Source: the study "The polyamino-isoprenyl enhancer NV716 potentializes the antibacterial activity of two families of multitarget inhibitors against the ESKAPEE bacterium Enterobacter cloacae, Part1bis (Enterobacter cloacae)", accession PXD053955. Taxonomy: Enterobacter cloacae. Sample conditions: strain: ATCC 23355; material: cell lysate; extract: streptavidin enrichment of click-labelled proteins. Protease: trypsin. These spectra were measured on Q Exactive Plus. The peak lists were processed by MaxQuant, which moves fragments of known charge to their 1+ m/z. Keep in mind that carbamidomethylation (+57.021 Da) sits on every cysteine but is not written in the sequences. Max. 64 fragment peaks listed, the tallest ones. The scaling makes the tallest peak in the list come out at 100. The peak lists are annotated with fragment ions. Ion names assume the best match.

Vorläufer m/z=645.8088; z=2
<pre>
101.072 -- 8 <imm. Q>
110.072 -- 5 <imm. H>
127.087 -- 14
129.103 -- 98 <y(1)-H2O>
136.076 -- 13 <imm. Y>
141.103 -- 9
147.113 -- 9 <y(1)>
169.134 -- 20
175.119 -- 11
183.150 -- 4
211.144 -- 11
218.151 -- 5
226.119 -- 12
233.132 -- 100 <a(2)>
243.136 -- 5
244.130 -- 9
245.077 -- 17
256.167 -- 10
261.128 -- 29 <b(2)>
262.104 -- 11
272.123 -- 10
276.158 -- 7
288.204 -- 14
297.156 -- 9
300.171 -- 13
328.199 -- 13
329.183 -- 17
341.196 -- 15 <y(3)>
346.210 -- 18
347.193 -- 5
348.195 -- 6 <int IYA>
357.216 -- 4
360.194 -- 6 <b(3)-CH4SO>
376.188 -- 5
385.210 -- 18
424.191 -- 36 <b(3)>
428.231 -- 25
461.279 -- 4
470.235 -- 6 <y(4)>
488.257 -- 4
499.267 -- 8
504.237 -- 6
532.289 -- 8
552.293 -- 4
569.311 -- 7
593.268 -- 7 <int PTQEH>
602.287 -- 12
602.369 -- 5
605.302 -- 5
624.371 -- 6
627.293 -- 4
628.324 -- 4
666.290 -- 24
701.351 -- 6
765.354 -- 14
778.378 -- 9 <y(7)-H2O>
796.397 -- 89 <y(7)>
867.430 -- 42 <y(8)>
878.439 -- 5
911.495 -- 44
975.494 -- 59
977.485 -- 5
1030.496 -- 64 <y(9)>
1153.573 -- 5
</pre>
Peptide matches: {"M[+15.9949]IYAPTQEHGK": "secure"}
Monoisotopic mass: 1289.6074 Da | Bonds covered: 6 of 10 | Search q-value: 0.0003 | Neutral mass: 1289.603 Da | Residues the ladder does not order: M1-I2, P5-Q7, H9-G10